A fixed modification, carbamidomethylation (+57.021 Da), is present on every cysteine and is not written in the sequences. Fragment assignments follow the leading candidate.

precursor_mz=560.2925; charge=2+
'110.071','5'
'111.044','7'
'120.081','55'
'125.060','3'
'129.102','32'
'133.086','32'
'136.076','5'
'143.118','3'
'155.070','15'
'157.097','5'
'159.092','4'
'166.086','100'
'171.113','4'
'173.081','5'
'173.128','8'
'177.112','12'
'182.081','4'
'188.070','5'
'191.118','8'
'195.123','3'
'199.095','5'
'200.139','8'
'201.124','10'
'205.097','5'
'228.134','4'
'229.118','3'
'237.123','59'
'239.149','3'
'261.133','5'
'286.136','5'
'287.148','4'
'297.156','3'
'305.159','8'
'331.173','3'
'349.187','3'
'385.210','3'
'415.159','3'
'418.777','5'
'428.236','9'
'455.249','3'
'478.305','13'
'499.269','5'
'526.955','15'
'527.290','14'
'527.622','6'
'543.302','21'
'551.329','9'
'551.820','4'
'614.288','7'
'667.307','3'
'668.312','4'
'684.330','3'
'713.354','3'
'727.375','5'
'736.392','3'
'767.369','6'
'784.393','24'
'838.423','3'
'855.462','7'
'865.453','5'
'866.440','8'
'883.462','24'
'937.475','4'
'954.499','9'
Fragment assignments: 120.081: Imm-F | 129.102: int. GV-CO | 143.118: int. LG-CO | 157.097: int. GV | 166.086: y1 | 171.113: int. LG | 200.139: b2 | 201.124: int. DL-CO | 228.134: int. GVA | 229.118: int. DL | 237.123: y2 | 297.156: b3-NH3 | 385.210: int. DLGV | 415.159: int. NGQD | 614.288: b6 | 727.375: b7 | 767.369: b8-NH3 | 784.393: b8 | 855.462: a9 | 865.453: b9-H2O | 866.440: b9-NH3 | 883.462: b9 | 937.475: b10-NH3 | 954.499: b10
Matches: {"AKNGQDLGVAF": "confident, 98%"}
Intensity explained: 58%; Protein: Heterogeneous nuclear ribonucleoprotein U (HNRNPU, Q00839); Protein positions: 422-432; Organism: Homo sapiens; Residues whose order the peaks leave open: A1-K2, N3-D6

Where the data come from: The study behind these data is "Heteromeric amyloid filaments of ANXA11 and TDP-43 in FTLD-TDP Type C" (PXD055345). Species of origin: Homo sapiens. Sarkosyl-insoluble filaments were extracted from cortex of individuals with FTLD-TDP Type C and analysed by chymotryptic peptide mass spectrometry. The aim was to identify the proteins that make up the filaments, including ANXA11 together with TDP-43. Runs are STAGE-tip peptide fractions from two individuals. Experimental condition: material: prefrontal cortex, sarkosyl-insoluble filament extract; clinical group: FTLD-TDP type C; extract: sarkosyl-insoluble, chymotrypsin digest; fraction: 2. Proteolysis was carried out with chymotrypsin. Peptides were fragmented with HCD and the spectra were recorded on Q Exactive Plus.